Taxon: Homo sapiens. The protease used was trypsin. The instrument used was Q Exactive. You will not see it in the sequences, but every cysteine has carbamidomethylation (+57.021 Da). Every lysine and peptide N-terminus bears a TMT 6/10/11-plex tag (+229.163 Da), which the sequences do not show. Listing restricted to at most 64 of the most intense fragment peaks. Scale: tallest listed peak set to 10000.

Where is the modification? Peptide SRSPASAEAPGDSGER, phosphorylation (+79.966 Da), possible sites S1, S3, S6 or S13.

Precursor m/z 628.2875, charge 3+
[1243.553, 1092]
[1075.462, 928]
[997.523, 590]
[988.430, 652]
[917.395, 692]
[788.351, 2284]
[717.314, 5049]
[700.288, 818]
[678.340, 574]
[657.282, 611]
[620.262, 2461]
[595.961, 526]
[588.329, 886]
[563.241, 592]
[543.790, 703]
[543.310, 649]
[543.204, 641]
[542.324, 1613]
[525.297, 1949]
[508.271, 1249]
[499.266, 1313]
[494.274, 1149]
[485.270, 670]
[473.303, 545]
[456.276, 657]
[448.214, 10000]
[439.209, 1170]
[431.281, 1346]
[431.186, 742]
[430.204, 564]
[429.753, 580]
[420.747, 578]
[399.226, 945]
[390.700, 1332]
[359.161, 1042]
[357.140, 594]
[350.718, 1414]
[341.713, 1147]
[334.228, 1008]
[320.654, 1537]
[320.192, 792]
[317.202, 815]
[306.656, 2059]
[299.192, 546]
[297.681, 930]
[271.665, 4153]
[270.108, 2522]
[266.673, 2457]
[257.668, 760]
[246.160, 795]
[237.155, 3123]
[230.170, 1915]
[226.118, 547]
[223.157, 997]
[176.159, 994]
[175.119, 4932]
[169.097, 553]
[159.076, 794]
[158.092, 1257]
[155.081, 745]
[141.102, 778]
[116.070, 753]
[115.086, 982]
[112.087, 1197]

S3 carries the modification: SRS(ph)PASAEAPGDSGER. Fits S3, not S1: b2++ at 237.155, b1+ at 317.202 and b2+ at 473.303. S3 fits b3++ at 320.654, y11+ at 1075.462 and y13+ at 1243.553; the alternative, S6, fails to. A modification at S3 accounts for y4+ at 448.214, y6+ at 620.262 and y7+ at 717.314, whereas one at S13 does not.

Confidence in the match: almost certain
Marked peaks: y4+ at 448.214, y7+ at 717.314, y1+ at 175.119, b3-H3PO4++ at 271.665, b2++ at 237.155, internal PGD at 270.108, y6+ at 620.262, y8+ at 788.351, cleaved tag at 230.170, b3-H3PO4+ at 542.324, b3++ at 320.654, b8-H3PO4++ at 499.266, y1-NH3+ at 158.092, imm(R-NH3) at 112.087, b6-H2O++ at 439.209, y13+ at 1243.553, y7++ at 359.161, b6-H3PO4++ at 399.226, y11+ at 1075.462, y7-NH3+ at 700.288, b1+ at 317.202, internal AS at 159.076, b4-H3PO4++ at 320.192, internal PA-CO at 141.102, internal PG at 155.081, y4-NH3+ at 431.186, y9+ at 917.395, b2-NH3+ at 456.276, y10+ at 988.430, internal PGDSGE at 543.204, internal PGDS at 357.140, y5+ at 563.241, b8-H3PO4+ at 997.523, y4-H2O+ at 430.204, internal PA at 169.097, internal APG at 226.118, b2+ at 473.303